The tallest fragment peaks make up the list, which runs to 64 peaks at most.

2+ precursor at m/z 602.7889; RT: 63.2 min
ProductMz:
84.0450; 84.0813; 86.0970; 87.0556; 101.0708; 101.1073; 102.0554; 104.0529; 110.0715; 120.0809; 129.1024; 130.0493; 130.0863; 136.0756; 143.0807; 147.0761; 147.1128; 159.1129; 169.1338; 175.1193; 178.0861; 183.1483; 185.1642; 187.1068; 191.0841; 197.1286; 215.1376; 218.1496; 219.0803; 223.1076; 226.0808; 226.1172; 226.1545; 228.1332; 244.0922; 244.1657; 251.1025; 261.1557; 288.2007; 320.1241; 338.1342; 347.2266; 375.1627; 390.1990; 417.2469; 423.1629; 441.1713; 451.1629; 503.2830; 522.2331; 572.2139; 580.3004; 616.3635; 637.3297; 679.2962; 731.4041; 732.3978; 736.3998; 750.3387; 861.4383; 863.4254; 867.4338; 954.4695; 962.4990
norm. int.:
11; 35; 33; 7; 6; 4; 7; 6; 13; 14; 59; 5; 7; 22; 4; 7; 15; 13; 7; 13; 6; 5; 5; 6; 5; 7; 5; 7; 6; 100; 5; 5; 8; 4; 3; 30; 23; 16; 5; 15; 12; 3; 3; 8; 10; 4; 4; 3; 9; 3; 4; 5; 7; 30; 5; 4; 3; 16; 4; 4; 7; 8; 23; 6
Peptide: SYSMVGYGVNK (near certain)
Modifications: none; Theoretical neutral mass: 1203.5594 Da; Mass error: +3.2 ppm; Explained intensity: 57%; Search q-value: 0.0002; Species: Nematostella vectensis; Residues the ladder does not order: S1-Y2, G6-Y7, G8-V9
Explained peaks: y1 147.1128, y2 261.1557, y4 417.2469, y6 637.3297, y7 736.3998, y8 867.4338, y9 954.4695, b2 251.1025, b3 338.1342, y1-H2O 129.1024, y1-NH3 130.0863, b3-H2O 320.1241, b4-H2O 451.1629, a2 223.1076, SM-CO internal 191.0841, SM internal 219.0803, imm(K-NH3) 84.0813, imm(N) 87.0556, imm(K) 101.1073, imm(M) 104.0529, imm(Y) 136.0756
Apparently also in the isolation window: ENTNMLLGDAK, charge 2, m/z 603.30; its peaks: y2 218.1496, b2 244.0922, y4 390.1990, y5 503.2830, y6 616.3635, y9 962.4990

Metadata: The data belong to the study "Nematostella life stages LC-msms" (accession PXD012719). The biological material was derived from Nematostella vectensis. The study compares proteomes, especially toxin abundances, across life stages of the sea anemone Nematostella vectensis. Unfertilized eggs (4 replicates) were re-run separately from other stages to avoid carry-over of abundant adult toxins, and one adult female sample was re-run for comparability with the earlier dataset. The proteins had been digested by trypsin. Setup: Q Exactive, HCD.